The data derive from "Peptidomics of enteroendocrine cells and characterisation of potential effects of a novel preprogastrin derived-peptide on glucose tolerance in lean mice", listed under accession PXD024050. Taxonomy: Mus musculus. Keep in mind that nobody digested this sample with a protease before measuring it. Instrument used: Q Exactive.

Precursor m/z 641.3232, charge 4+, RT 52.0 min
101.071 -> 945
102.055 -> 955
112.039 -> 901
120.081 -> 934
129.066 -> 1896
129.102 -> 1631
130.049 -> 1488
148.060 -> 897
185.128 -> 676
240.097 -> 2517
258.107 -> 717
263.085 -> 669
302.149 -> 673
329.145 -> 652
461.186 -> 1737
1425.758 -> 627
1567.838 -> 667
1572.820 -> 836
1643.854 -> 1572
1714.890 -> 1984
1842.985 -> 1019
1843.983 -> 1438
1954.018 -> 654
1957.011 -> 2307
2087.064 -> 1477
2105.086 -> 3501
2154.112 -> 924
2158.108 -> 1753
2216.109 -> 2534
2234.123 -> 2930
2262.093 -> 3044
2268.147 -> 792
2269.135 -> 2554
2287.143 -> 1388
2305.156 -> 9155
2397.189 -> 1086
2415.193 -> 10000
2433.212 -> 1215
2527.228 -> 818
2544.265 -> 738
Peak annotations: 101.071 = Q immonium, 102.055 = a1, 120.081 = F immonium, 130.049 = b1, 148.060 = y1, 240.097 = b2-H2O, 258.107 = b2, 263.085 = y2, 329.145 = b3, 461.186 = y4, 1425.758 = y12-H2O, 1572.820 = y13, 1643.854 = y14, 1714.890 = y15, 1842.985 = y16, 1843.983 = y16 13C, 1957.011 = b17-NH3, 2087.064 = y18-H2O, 2105.086 = y18, 2216.109 = y19-H2O, 2234.123 = y19, 2287.143 = y20-H2O, 2305.156 = y20, 2397.189 = b21-H2O, 2415.193 = b21, 2433.212 = y21
Leading candidate: (ac)-SQAEFDKAAEEVKRLKTQPTDE
Chance of being right: 99%
Modified residues: acetylation on the N-terminus; Theoretical neutral mass: 2561.2609 Da; Precursor error: +1.1 ppm; Share of listed intensity explained: 75%; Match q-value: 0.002; From protein: Acyl-CoA-binding protein (Dbi, P31786); Location: 2-23; Taxon: Mus musculus